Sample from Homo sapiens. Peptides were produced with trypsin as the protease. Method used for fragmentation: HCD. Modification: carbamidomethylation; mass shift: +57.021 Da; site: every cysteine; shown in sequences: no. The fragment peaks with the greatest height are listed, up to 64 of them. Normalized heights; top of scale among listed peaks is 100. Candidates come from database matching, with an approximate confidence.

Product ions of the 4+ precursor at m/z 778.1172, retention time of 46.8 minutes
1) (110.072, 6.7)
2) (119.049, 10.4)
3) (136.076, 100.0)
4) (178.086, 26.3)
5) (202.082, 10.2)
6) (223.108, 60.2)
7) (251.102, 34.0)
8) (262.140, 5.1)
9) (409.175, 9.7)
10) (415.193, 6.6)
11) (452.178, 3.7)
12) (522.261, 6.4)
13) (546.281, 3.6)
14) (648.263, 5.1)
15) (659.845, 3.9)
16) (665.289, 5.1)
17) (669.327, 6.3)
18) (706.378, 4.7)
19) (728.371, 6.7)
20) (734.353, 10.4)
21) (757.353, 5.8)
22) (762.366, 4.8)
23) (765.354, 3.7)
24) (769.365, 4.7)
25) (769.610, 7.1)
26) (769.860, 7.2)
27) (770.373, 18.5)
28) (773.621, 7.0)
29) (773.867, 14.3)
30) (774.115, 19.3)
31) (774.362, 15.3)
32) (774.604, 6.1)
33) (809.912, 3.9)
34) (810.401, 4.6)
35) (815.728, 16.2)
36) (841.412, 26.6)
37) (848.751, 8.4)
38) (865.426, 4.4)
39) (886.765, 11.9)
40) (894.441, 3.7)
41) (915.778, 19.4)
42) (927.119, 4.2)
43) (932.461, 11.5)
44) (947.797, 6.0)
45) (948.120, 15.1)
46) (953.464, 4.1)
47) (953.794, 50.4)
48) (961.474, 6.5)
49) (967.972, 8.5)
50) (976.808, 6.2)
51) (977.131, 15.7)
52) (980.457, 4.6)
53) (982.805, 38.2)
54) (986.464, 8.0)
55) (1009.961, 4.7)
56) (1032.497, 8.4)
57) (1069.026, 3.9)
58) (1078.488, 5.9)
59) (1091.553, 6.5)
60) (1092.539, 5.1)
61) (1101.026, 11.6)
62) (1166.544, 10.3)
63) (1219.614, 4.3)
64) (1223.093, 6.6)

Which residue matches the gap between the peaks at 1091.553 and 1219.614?
Gap 128.061: glutamine (Q), residue mass 128.059.

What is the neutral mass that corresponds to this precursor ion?
M = (m/z − 1.00728) × 4 = 3108.440 Da.

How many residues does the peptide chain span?
Peptide length = 26 residues.

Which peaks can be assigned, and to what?
110.072: Imm-H
136.076: Imm-Y
202.082: SN internal
223.108: a2
251.102: b2
262.140: y2
409.175: y3
415.193: NSNV internal
452.178: b4
522.261: y4
546.281: y9(2+)
648.263: b6-NH3
659.845: y11(2+)
665.289: b6
669.327: y5
706.378: y6-CH4SO
728.371: y12(2+)
734.353: y18(3+)
770.373: y6
773.621: prec-H2O(4+)
773.867: prec-NH3(4+)
774.115: prec-NH3(4+) iso1
774.362: prec-NH3(4+) iso2
809.912: y13(2+)
815.728: y20(3+)
841.412: y7
848.751: y21(3+)
865.426: y14-NH3(2+)
886.765: y22(3+)
915.778: y23(3+)
953.794: y24(3+)
967.972: y16(2+)
982.805: y25(3+)
1009.961: b17(2+)
1032.497: y17(2+)
1069.026: y18-CH4SO(2+)
1078.488: b18(2+)
1091.553: y9
1101.026: y18(2+)
1166.544: y19(2+)
1219.614: y10
1223.093: y20(2+)

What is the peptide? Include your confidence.
YSNSNVIMHETSQYHVQHLATFIM[Oxidation]DK
Assignment confidence: almost certain, 99%

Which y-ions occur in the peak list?
y2, y3, y4, y5, y6, y7, y9, y10, y11, y12, y13, y16, y17, y18, y19, y20, y21, y22, y23, y24 and y25.

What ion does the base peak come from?
What appears at m/z 136.076 is Imm-Y, namely the immonium ion of tyrosine.